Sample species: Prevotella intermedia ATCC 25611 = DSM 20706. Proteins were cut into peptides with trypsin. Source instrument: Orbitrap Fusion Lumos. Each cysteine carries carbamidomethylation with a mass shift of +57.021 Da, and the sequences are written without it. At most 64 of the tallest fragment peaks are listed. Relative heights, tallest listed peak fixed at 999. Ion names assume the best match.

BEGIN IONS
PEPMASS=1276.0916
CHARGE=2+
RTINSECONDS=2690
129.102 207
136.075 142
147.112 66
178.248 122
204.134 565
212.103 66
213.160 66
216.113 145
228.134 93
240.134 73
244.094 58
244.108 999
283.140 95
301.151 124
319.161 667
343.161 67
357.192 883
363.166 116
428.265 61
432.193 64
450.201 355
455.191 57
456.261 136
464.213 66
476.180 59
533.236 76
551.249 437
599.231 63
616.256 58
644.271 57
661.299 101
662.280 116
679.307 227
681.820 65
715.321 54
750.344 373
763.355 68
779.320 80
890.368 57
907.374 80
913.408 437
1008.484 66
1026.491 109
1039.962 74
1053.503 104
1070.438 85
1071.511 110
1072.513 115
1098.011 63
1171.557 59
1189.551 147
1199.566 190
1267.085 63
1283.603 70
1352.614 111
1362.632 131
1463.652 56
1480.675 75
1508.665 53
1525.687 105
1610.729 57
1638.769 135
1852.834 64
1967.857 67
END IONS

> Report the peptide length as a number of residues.
21 amino acid residues.

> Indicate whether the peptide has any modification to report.
Yep: deamidation on N19.

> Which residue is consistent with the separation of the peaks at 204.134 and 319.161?
The observed gap, 115.027, agrees with the residue mass of asparagine (N) with deamidation, 115.027.

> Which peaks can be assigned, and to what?
- y1 +K, 147.112
- y2 +G, 204.134
- y3 +N[+0.9840], 319.161
- y4 +M, 450.201
- y5 +T, 551.249
- y6 +Q, 679.307
- y7 +A, 750.344
- y8 +Y, 913.408
- y9 +I, 1026.491
- y10 +Y, 1189.551
- y11 +Y, 1352.614
- y12 +Q, 1480.675
- y15 +DKE, 1852.834
- y16 +D, 1967.857
- y18(2+) +VQ, 1098.011
- b2 +GW, 244.108
- b3 +L, 357.192
- b4 +V, 456.261
- b9, 1071.511
- b10 +Q, 1199.566
- b11 +Y, 1362.632
- b11(2+), 681.820
- b12 +Y, 1525.687
- b12(2+), 763.355
- b13 +I, 1638.769
- y1-H2O, 129.102
- y3-H2O, 301.151
- y4-H2O, 432.193
- y5-H2O, 533.236
- y6-H2O, 661.299
- y6-NH3, 662.280
- y9-H2O, 1008.484
- y12-NH3, 1463.652
- y17-NH3(2+), 1039.962
- b9-H2O, 1053.503
- b12-NH3, 1508.665
- a2, 216.113
- a4, 428.265
- p-H2O(2+), 1267.085
- internal LV, 213.160
- internal VQ, 228.134
- internal QD, 244.094
- internal VQD, 343.161
- internal YAQ, 363.166
- internal QYY, 455.191
- internal YAQT, 464.213
- internal QTMN[+0.9840], 476.180
- Imm-Y, 136.075
- b9 isotope, 1072.513

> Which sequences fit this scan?
GWLVQDDKEQYYIYAQTMN[+0.9840]GK (confidence 0.99)

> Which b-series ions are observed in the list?
b2, b3, b4, b9, b10, b11, b12 and b13.

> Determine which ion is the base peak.
The signal at m/z 244.108 corresponds to b2, namely the first 2 residues (GW), charge 1+.

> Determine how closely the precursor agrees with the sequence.
The theoretical value, m/z 1276.0941, yields a relative error of -2.0 ppm.

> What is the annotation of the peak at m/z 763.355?
At m/z 763.355 the ion is b12(2+), which denotes the first 12 residues (GWLVQDDKEQYY), charge 2+.